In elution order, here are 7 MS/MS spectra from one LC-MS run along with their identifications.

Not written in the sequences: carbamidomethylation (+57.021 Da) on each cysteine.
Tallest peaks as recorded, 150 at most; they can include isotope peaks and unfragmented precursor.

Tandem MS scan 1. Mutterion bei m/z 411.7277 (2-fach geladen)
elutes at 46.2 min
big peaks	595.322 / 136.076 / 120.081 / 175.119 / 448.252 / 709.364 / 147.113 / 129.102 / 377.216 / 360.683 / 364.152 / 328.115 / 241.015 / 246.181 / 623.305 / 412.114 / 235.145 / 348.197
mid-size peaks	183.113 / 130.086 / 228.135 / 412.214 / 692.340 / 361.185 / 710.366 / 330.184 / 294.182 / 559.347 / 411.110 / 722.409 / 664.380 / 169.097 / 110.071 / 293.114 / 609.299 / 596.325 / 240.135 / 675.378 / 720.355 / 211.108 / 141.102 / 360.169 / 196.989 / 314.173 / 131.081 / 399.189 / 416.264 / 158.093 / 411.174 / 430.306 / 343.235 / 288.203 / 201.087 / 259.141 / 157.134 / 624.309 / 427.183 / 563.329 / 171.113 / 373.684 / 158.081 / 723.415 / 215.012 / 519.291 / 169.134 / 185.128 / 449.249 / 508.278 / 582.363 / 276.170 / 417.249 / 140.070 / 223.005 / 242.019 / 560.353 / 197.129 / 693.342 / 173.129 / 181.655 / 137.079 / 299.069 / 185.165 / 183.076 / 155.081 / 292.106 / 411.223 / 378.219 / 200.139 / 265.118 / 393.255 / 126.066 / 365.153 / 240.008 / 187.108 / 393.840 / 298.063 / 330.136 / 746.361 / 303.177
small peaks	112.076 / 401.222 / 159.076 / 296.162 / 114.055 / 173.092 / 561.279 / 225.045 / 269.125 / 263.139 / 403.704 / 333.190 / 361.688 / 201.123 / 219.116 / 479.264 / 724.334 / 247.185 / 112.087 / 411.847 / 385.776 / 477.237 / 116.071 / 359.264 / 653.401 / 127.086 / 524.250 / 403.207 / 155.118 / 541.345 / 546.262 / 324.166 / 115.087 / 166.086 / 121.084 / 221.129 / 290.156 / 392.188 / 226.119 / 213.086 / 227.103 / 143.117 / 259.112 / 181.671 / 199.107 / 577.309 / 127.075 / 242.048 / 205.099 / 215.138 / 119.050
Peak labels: 595.322 = y(5); 120.081 = immonium F; 175.119 = y(1); 448.252 = y(4); 709.364 = y(6); 377.216 = y(3); 228.135 = b(2); 692.340 = y(6)-NH3; 710.366 = y(6) 13C; 596.325 = y(5) 13C; 211.108 = b(2)-NH3; 158.093 = y(1)-NH3; 259.141 = y(2)-NH3; 276.170 = y(2); 693.342 = y(6)-NH3 13C; 378.219 = y(3) 13C; 200.139 = a(2); 112.087 = immonium R-NH3; 121.084 = immonium F 13C; 577.309 = y(5)-H2O
Matches: {"LNFATTR": "confident"}
Mass error: +1.6 ppm; Bond coverage: 6 of 6; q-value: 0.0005

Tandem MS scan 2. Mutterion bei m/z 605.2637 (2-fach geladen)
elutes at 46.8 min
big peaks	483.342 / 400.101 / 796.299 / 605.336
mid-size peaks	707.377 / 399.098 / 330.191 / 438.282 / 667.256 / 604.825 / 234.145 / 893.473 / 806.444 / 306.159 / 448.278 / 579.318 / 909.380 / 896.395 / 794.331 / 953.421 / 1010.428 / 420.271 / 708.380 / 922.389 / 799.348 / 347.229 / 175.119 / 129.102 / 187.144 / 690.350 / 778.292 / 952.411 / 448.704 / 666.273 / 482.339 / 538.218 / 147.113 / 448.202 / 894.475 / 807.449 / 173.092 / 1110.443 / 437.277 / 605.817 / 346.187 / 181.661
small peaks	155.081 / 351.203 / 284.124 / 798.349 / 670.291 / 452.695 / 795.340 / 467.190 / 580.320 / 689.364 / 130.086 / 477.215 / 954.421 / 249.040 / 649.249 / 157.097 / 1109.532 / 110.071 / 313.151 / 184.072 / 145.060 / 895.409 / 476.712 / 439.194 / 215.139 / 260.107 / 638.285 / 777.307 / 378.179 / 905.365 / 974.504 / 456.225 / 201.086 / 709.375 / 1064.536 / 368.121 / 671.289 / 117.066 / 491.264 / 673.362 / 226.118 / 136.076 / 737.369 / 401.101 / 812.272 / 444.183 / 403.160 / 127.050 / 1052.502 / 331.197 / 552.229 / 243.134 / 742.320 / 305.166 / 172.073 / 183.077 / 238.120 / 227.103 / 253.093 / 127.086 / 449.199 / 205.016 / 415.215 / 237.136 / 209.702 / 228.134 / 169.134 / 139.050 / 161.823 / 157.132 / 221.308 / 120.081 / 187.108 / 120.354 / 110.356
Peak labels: 306.159 = y(2); 794.331 = y(6); 922.389 = y(7); 175.119 = y(1); 129.102 = a(2); 666.273 = y(5); 1110.443 = y(9); 452.695 = y(7)-H2O++; 795.340 = y(6) 13C; 649.249 = y(5)-NH3; 157.097 = b(2); 777.307 = y(6)-NH3; 905.365 = y(7)-NH3; 552.229 = y(4)
Matches: {"VGMQQNMDMR": "fairly confident"}
Mass error: +2.3 ppm; Bond coverage: 8 of 9; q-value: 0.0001
Likely co-fragmented peptide: GSGNSVQMTLSK (2+), giving 145.060 = b(2); 147.113 = y(1); 234.145 = y(2); 347.229 = y(3); 403.160 = b(5); 448.278 = y(4); 579.318 = y(5); 707.377 = y(6); 806.444 = y(7); 893.473 = y(8); 1064.536 = y(10)

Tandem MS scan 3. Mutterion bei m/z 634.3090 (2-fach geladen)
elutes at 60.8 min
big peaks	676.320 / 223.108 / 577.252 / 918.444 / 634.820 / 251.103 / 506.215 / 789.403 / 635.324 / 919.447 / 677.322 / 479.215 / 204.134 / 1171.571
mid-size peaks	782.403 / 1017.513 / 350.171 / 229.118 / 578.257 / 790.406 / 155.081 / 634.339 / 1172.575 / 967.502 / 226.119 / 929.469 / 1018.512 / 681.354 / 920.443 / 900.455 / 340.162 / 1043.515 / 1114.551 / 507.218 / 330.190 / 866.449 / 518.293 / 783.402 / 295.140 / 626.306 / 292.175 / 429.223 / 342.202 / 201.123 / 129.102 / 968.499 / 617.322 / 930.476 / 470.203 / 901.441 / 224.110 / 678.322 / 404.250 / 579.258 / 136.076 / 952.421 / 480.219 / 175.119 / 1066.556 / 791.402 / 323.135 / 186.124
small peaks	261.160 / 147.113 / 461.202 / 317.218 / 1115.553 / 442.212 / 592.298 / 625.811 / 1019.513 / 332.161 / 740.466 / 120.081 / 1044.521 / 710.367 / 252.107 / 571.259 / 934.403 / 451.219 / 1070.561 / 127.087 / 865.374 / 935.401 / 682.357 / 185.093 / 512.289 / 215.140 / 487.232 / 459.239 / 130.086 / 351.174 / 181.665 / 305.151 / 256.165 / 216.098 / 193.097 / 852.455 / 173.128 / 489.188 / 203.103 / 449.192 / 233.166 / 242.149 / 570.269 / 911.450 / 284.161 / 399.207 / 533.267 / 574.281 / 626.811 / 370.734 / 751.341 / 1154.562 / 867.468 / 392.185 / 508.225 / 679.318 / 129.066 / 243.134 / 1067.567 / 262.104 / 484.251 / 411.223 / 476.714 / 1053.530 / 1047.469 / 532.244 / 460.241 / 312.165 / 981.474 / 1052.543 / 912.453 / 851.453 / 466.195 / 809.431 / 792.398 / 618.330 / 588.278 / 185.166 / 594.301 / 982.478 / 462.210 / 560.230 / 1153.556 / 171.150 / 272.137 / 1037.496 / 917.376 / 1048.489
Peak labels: 676.320 = y(6); 223.108 = a(2); 577.252 = y(5); 918.444 = y(8); 251.103 = b(2); 506.215 = y(4); 789.403 = y(7); 919.447 = y(8) 13C; 677.322 = y(6) 13C; 479.215 = b(4); 1017.513 = y(9); 350.171 = b(3); 229.118 = internal VE; 578.257 = y(5) 13C; 790.406 = y(7) 13C; 1018.512 = y(9) 13C; 920.443 = y(8) 13C2; 507.218 = y(4) 13C; 342.202 = internal VEI; 201.123 = internal VE-CO; 224.110 = a(2) 13C; 678.322 = y(6) 13C2; 579.258 = y(5) 13C2; 136.076 = immonium Y; 480.219 = b(4) 13C; 175.119 = y(1); 791.402 = y(7) 13C2; 461.202 = b(4)-H2O; 592.298 = b(5); 1019.513 = y(9) 13C2; 332.161 = b(3)-H2O; 252.107 = b(2) 13C; 451.219 = a(4); 215.140 = internal EI-CO; 351.174 = b(3) 13C; 489.188 = y(4)-NH3; 449.192 = y(3); 392.185 = internal YVE; 508.225 = y(4) 13C2; 129.066 = internal AG; 243.134 = internal EI; 792.398 = y(7) 13C3; 560.230 = y(5)-NH3; 272.137 = y(2)-NH3
Matches: {"SYVEIVAGCNR": "confident"}
Mass error: +0.6 ppm; Bond coverage: 8 of 10; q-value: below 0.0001

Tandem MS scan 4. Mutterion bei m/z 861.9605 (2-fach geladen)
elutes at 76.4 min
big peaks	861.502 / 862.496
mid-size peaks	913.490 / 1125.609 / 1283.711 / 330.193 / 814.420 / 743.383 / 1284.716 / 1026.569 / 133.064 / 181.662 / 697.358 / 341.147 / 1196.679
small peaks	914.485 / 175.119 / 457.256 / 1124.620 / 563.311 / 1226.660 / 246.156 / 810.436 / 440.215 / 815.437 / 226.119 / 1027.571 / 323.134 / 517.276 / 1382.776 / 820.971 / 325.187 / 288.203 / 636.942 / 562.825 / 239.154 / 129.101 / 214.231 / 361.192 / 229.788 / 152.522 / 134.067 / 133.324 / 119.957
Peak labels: 913.490 = y(10); 1283.711 = y(14); 814.420 = y(9); 743.383 = y(8); 1284.716 = y(14) 13C; 1026.569 = y(11); 697.358 = b(7); 341.147 = b(3); 1196.679 = y(13); 914.485 = y(10) 13C; 175.119 = y(1); 457.256 = y(5)-H2O; 246.156 = y(2); 810.436 = b(8); 440.215 = b(4); 226.119 = internal PQ; 1027.571 = y(11) 13C; 323.134 = b(3)-H2O; 1382.776 = y(15); 325.187 = internal PQV
Matches: {"DPQVSGLIVAPGNAGTAR": "confident"}
Mass error: +0.2 ppm; Bond coverage: 9 of 17; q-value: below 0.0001

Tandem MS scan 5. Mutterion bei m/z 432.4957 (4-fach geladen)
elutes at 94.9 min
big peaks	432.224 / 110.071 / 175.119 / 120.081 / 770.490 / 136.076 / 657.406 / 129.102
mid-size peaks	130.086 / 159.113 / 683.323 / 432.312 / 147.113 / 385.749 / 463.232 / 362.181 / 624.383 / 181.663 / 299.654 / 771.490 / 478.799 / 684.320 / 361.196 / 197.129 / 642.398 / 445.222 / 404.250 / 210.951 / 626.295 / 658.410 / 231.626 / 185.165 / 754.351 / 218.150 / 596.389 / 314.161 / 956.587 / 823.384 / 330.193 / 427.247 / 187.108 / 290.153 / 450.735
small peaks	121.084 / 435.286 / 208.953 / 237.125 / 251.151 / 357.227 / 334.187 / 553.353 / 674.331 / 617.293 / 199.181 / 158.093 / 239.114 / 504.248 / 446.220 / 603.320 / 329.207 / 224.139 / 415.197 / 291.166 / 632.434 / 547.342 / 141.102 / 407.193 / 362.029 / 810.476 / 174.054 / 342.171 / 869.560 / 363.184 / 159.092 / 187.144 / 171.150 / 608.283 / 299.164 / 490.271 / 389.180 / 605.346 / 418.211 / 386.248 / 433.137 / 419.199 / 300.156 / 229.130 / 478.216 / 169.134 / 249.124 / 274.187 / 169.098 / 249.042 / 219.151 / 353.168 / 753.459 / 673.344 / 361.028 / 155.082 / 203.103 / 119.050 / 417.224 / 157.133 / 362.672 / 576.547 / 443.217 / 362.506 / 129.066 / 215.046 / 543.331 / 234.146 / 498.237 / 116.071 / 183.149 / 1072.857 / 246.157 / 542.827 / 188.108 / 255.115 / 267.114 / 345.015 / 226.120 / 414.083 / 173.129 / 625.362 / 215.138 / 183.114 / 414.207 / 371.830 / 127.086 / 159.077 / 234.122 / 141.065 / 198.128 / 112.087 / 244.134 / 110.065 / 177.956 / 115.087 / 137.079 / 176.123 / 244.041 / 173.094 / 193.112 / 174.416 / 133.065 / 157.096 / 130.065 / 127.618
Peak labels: 110.071 = immonium H; 770.490 = y(7); 136.076 = immonium Y; 657.406 = y(6); 129.102 = y(1)-H2O; 130.086 = y(1)-NH3; 159.113 = y(3)++; 683.323 = b(6)-NH3; 147.113 = y(1); 385.749 = y(7)++; 463.232 = b(4)-NH3; 362.181 = b(3)-NH3; 771.490 = y(7) 13C; 478.799 = y(9)++; 684.320 = b(6)-NH3 13C; 361.196 = b(3)-H2O; 197.129 = internal PV; 626.295 = b(5)-NH3; 658.410 = y(6) 13C; 231.626 = b(4)-H2O++; 754.351 = b(7)-NH3; 218.150 = y(2); 956.587 = y(9); 187.108 = internal SV; 435.286 = y(8)++; 251.151 = internal LH; 357.227 = internal LSR; 553.353 = y(5)-NH3; 239.114 = internal HT; 329.207 = y(6)++; 224.139 = b(2)-H2O; 869.560 = y(8); 363.184 = b(3)-NH3 13C; 386.248 = y(7)++ 13C; 169.134 = internal PV-CO; 169.098 = internal SV-H2O; 753.459 = y(7)-NH3; 129.066 = internal GA; 543.331 = y(11)++ 13C; 542.827 = y(11)++; 159.077 = internal AS; 141.065 = internal AS-H2O; 112.087 = immonium R-NH3; 137.079 = immonium Y 13C
Matches: {"QLHTYGASVLSRPVAK": "fairly confident"}
Mass error: +0.6 ppm; Bond coverage: 8 of 15; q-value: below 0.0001

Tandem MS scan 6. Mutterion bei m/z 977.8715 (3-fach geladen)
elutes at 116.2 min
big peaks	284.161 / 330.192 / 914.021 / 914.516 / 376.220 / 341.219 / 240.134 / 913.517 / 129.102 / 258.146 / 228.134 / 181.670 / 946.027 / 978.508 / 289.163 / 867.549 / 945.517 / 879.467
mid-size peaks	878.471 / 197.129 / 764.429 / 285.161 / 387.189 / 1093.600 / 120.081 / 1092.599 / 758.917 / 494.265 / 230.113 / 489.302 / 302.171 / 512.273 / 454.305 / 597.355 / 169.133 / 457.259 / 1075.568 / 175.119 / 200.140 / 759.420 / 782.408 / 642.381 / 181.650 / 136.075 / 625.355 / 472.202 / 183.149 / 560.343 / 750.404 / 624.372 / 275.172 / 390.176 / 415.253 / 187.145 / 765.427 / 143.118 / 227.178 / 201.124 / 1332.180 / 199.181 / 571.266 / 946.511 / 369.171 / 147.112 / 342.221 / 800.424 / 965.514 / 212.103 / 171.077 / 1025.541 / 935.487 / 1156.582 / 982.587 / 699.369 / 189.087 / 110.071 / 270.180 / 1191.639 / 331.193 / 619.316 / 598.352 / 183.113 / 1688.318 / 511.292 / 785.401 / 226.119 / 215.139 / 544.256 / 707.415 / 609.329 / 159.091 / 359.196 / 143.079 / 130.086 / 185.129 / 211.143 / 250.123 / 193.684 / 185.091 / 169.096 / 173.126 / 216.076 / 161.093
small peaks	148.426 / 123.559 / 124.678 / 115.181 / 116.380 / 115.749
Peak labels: 284.161 = b(3)-H2O; 376.220 = y(3); 341.219 = internal LLN; 129.102 = y(1)-H2O; 258.146 = y(2)-NH3; 879.467 = y(8) 13C; 878.471 = y(8); 764.429 = y(7); 387.189 = internal SGIE; 1093.600 = y(10) 13C; 120.081 = immonium F; 1092.599 = y(10); 489.302 = y(4); 302.171 = b(3); 512.273 = b(5)-NH3; 454.305 = internal LLNL; 1075.568 = y(10)-NH3; 642.381 = b(6); 625.355 = b(6)-NH3; 472.202 = internal PTTGD; 560.343 = y(5); 624.372 = b(6)-H2O; 275.172 = y(2); 390.176 = internal NGFA; 415.253 = b(4); 765.427 = y(7) 13C; 147.112 = y(1); 342.221 = internal LLN 13C; 171.077 = b(2)-H2O; 189.087 = b(2); 511.292 = b(5)-H2O; 707.415 = y(6); 359.196 = y(3)-NH3; 130.086 = y(1)-NH3; 161.093 = a(2)
Matches: {"STLLNLISGIEKPTTGDVTINGFAITQK": "fairly confident"}
Mass error: -1.3 ppm; Bond coverage: 13 of 27; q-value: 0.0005

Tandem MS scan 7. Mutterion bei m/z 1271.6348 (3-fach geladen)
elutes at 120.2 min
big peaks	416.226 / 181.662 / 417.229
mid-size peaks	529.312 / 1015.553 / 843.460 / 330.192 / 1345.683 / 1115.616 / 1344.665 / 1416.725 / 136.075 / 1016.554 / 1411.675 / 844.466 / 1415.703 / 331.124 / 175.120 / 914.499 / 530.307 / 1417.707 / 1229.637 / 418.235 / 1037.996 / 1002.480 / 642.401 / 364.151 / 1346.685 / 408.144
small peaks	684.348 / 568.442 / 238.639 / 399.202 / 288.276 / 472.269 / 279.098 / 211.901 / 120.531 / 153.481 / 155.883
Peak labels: 416.226 = y(4); 417.229 = y(4) 13C; 529.312 = y(5); 1015.553 = y(10); 843.460 = y(8); 1344.665 = y(13); 136.075 = immonium Y; 1016.554 = y(10) 13C; 844.466 = y(8) 13C; 1415.703 = y(14); 331.124 = b(3); 175.120 = y(1); 914.499 = y(9); 1229.637 = y(12); 418.235 = y(4) 13C2; 642.401 = y(6); 364.151 = internal YEA; 399.202 = y(4)-NH3; 279.098 = internal DY
Matches: {"DNTPSGSTVATHELIADYEAIVLADDVTASNILPSGR": "fairly confident"}
Mass error: +1.9 ppm; Bond coverage: 11 of 36; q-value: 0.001

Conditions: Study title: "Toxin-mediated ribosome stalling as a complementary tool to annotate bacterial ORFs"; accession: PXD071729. Biological source: Mycobacterium tuberculosis H37Rv. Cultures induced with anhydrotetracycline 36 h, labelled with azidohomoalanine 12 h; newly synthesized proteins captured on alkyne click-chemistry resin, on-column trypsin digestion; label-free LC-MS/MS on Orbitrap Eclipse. Proteolysis was carried out with trypsin. Spectra from Orbitrap Eclipse.